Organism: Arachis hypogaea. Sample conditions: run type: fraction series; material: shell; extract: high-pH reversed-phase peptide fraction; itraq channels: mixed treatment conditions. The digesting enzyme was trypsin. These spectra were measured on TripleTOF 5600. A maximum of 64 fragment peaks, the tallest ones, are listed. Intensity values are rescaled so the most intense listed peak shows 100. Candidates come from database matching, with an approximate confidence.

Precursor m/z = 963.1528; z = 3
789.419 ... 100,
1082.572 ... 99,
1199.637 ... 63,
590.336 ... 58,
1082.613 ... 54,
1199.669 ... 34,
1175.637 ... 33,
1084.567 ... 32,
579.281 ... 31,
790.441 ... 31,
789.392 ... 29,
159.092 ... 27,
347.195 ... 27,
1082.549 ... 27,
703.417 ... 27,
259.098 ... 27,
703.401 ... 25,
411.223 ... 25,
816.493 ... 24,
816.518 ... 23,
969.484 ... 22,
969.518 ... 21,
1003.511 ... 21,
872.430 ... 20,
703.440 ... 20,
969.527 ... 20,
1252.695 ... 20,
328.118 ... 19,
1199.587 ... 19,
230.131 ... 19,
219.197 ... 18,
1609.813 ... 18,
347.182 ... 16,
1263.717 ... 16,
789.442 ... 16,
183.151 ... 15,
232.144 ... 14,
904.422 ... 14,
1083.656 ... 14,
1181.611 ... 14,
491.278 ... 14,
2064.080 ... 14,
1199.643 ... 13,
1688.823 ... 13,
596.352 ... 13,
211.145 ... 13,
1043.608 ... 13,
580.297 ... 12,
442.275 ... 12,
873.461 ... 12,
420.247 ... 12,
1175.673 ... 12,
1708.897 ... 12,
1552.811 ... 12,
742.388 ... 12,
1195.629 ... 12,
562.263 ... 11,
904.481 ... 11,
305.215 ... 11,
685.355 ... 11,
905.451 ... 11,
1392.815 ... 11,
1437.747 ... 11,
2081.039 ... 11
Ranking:
1) [iTRAQ8plex]-DAVILGSTNPDDWPVVDPLPSYGR, 90%
Modifications: an iTRAQ 8-plex tag on the N-terminus
Chemical formula: C123[13C]7H199N32[15N]O41
Error: -11.8 ppm
Share of listed intensity explained: 33%
Cleavages seen: 11 of 23
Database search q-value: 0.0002
Observed mass: 2886.437 Da
Order taken from the database: G6-N9, P10-W13, P14-V15, V16-D17, P18-L19, P20-Y22, G23-R24
Peak annotations:
immonium W 159.09
y2 232.14
cleaved tag 305.22
int PVVD 411.22
b1 420.25
b2 491.28
y5-17 562.26
y5 579.28
b3 590.34
b4 703.44
y7 789.42
b5 816.52
y9 1003.51
b8-18 1043.61
y10-18 1084.57
b9 1175.67
y11-18 1181.61
y11 1199.64
b13 1688.82
b17-18 2081.04
Likely also present: [iTRAQ8plex]-HAGDLGNIVANADGVAEATIVDNQIPLSGPNSVVGR/4 at m/z 962.00, with b4 685.36, b10 1252.70, b13 1552.81, b15 1708.90